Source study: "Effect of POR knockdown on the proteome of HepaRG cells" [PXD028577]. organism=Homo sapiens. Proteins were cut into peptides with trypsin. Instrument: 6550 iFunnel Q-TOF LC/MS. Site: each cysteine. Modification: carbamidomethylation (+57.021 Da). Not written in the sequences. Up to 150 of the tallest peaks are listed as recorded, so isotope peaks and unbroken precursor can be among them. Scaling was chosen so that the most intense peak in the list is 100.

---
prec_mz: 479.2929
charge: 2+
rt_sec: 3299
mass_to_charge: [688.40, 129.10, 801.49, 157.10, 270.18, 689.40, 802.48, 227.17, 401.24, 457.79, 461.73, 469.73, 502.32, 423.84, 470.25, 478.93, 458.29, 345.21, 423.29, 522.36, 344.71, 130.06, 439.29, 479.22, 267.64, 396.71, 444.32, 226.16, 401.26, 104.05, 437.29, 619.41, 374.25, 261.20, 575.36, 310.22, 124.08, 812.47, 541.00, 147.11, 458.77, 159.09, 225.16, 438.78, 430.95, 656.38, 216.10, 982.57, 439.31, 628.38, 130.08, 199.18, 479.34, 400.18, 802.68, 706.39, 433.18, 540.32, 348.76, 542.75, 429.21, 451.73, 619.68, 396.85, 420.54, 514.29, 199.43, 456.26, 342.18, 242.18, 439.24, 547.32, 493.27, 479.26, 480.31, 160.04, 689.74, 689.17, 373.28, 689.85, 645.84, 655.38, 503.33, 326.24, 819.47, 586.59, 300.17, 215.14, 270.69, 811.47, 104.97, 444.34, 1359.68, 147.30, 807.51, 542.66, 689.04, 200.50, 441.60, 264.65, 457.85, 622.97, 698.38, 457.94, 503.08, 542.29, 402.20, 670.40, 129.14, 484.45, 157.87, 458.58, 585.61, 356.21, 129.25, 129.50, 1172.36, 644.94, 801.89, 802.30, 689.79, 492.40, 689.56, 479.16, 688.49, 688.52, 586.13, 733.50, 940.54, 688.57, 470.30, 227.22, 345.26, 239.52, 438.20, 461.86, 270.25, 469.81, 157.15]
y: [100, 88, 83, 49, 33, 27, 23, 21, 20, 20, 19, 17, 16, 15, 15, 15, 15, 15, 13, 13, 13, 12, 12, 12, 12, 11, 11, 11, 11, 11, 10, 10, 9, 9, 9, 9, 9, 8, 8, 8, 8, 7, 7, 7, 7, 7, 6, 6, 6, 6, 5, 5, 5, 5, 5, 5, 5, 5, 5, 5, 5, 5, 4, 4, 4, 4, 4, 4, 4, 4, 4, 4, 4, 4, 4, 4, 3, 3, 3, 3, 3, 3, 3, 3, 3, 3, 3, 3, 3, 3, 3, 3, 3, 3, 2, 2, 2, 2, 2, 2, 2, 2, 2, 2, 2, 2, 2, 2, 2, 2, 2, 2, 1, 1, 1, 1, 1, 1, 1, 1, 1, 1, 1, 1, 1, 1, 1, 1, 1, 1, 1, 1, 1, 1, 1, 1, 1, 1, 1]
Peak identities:
y1+ +K	147.11
y3+ +LI	373.28
y4+ +E	502.32
y5+ +W	688.40
y5++	344.71
y6+ +I	801.49
y6++	401.24
b1+ +(carb)-I	157.10
b2+ +I	270.18
b3+ +W	456.26
b5+ +EL	698.38
b6+ +I	811.47
y1-NH3+	130.08
y5-H2O+	670.40
a1+	129.10
a2+	242.18
internal LI-CO	199.18
internal LI	227.17
internal IW	300.17
internal ELI	356.21
internal IWEL	542.29
immonium W	159.09
Suggested sequence: (carb)-IIWELIK
P(correct): 85%
Modifications: carbamylation on the N-terminus | Monoisotopic mass: 956.5695 Da | Matched intensity: 43% | Source protein: Isocitrate dehydrogenase [NADP] cytoplasmic (IDH1, O75874) | Protein's organism: Homo sapiens | Residues the ladder does not order: none